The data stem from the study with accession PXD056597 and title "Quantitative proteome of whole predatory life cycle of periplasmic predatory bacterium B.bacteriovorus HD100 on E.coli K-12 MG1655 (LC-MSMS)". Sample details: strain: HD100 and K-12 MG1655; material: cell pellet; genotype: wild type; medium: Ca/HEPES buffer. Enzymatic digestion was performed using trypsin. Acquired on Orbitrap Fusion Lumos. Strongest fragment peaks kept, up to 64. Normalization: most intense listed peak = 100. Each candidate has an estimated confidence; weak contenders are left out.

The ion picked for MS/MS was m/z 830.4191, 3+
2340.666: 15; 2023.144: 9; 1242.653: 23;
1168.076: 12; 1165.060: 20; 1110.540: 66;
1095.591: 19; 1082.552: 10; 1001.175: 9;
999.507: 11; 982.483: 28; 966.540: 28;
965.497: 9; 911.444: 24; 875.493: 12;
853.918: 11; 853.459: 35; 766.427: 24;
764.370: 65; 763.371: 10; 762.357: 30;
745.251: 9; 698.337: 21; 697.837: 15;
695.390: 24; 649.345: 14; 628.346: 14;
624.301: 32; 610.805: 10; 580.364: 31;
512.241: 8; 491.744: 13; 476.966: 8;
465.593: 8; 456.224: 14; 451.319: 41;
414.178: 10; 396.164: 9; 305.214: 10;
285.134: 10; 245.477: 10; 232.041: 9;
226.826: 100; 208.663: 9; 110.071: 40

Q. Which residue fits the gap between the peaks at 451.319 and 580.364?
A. The gap equals 129.045 and corresponds to glutamate (E), which has a residue mass of 129.043.

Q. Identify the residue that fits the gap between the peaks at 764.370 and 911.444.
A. Difference 147.074, in line with phenylalanine (F) (residue mass 147.068).

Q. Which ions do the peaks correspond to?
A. {"451.319": "y1 +K[TMTpro]", "580.364": "y2 +E", "695.390": "y3 +D", "766.427": "y4 +A", "853.459": "y5 +S", "966.540": "y6 +L", "1095.591": "y7 +E", "1242.653": "y8 +F", "649.345": "b3 +[TMTpro]-TQD", "764.370": "b4 +D", "911.444": "b5 +F", "982.483": "b6 +A", "1110.540": "b7 +Q", "624.301": "b8^2 +H", "697.837": "b9^2 +F", "762.357": "b10^2 +E", "285.134": "int(HF)", "396.164": "int(HFE-H2O)", "414.178": "int(HFE)", "110.071": "Imm-H", "305.214": "tag ion", "698.337": "b9^2 iso1"}

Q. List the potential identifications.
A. [TMTpro]-TQDDFAQHFELSADEK[TMTpro], high

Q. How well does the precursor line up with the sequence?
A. A theoretical m/z of 830.4195 puts the error at -0.5 ppm.

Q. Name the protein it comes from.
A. Lysine 2,3-aminomutase (kamA, Q6MI32), residues 61 to 76.